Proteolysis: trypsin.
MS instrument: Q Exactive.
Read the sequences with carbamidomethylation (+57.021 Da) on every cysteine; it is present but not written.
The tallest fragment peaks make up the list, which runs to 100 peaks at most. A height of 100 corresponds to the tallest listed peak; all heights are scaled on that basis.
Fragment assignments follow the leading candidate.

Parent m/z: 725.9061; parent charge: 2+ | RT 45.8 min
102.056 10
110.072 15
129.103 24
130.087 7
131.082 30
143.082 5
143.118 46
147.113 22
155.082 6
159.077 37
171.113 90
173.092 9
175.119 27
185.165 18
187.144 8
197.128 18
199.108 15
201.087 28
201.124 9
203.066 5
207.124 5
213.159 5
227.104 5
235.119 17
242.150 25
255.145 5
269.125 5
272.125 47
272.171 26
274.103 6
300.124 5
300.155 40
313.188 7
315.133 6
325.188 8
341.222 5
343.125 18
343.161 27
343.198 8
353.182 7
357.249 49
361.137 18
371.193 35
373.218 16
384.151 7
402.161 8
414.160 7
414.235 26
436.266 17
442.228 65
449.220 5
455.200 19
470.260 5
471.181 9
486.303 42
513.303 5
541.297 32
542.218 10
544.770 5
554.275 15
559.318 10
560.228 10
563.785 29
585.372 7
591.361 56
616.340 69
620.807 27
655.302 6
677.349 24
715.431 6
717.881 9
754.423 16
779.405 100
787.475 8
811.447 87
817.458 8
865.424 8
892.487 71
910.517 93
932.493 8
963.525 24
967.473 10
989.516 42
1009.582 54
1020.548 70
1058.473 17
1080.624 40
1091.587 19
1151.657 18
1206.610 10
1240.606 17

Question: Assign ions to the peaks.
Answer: y1 +K = 147.11 | y3 +PL = 357.25 | y5 +PH = 591.36 | y6 +Y = 754.42 | y7 +G = 811.45 | y8 +V = 910.52 | y9 +V = 1009.58 | y10 +A = 1080.62 | y11 +A = 1151.66 | b2 +VA = 171.11 | b3 +E = 300.16 | b4 +A = 371.19 | b5 +A = 442.23 | b6 +V = 541.30 | y1-H2O = 129.10 | y1-NH3 = 130.09 | b4-H2O = 353.18 | a2 = 143.12 | a4 = 343.20 | a5 = 414.24 | a6 = 513.30 | AAV internal = 242.15 | AEA internal = 272.13 | AEAA internal = 343.16 | immonium E = 102.06 | immonium H = 110.07

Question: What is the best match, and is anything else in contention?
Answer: VAEAAVVGYPHPLK
P(correct): 99%
Probable co-eluting peptide: SASDAGALYGSVTPR, 2+, precursor 726.36. Ions: b2 = 159.08 | y1 = 175.12 | y2 = 272.17 | b4 = 361.14 | y3 = 373.22 | y5 = 559.32 | b7 = 560.23 | y6 = 616.34 | y7 = 779.41 | y8 = 892.49 | y9 = 963.53 | y10 = 1020.55 | y11 = 1091.59 | y12 = 1206.61